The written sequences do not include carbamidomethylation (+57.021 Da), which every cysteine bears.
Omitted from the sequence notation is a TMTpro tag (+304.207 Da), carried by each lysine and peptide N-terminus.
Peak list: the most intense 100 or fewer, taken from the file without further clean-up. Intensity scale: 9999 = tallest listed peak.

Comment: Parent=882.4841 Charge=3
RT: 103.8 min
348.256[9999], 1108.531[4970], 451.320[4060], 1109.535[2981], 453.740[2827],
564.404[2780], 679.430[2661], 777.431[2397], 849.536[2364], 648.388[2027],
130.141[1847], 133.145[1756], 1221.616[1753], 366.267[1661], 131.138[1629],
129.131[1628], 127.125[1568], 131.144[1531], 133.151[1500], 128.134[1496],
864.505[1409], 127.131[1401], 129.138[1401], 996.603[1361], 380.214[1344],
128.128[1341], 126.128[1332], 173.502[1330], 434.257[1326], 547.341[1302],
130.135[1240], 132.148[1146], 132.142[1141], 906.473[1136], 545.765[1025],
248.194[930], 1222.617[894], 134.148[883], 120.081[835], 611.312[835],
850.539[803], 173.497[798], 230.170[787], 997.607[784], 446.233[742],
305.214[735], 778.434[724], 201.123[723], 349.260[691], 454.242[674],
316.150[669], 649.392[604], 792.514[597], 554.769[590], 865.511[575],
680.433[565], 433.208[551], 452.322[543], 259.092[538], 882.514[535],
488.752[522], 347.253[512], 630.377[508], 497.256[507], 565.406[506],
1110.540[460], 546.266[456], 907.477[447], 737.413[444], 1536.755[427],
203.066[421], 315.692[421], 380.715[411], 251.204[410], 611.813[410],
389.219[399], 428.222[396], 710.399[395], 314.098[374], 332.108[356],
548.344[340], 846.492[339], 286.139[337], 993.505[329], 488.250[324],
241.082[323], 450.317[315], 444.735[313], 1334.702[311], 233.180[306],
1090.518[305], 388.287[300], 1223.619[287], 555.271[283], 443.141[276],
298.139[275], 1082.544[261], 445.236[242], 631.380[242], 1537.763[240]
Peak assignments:
451.320  y1
564.404  y2
679.430  y3
792.514  y4
849.536  y5
996.603  y6
434.257  b1
547.341  b2
648.388  b3
777.431  b4
906.473  b5
993.505  b6
1108.531  b7
1221.616  b8
1334.702  b9
1536.755  b11
630.377  b3-18
1090.518  b7-18
201.123  LS internal
203.066  SD internal
241.082  EE-18 internal
259.092  EE internal
286.139  GLD internal
298.139  SDL-18 internal
314.098  ESD-18 internal
316.150  SDL internal
332.108  ESD internal
433.208  DIFG internal
120.081  Imm-F
305.214  tag ion
126.128  reporter ion
127.125  reporter ion
127.131  reporter ion
128.128  reporter ion
128.134  reporter ion
129.131  reporter ion
129.138  reporter ion
130.135  reporter ion
130.141  reporter ion
131.138  reporter ion
131.144  reporter ion
132.142  reporter ion
132.148  reporter ion
133.145  reporter ion
133.151  reporter ion
134.148  reporter ion
452.322  y1 13C
548.344  b2 13C
565.406  y2 13C
631.380  b3-18 13C
649.392  b3 13C
680.433  y3 13C
778.434  b4 13C
850.539  y5 13C
907.477  b5 13C
997.607  y6 13C
1109.535  b7 13C
1110.540  b7 13C2
1222.617  b8 13C
1223.619  b8 13C2
1537.763  b11 13C
What it could be:
1) ELTEESDLLSDIFGLDLK, secure, 99%
Mods: only the fixed ones
Theoretical neutral mass: 2644.4344 Da
Precursor mass error: -1.5 ppm
Matched intensity: 67%
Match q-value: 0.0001
Precursor neutral mass: 2644.430 Da
Order not shown by the fragments: S10-D11

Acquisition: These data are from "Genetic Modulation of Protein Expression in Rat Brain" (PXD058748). The sample was prepared from Rattus norvegicus. Protease used: trypsin. Run on Orbitrap Fusion, fragmented with HCD.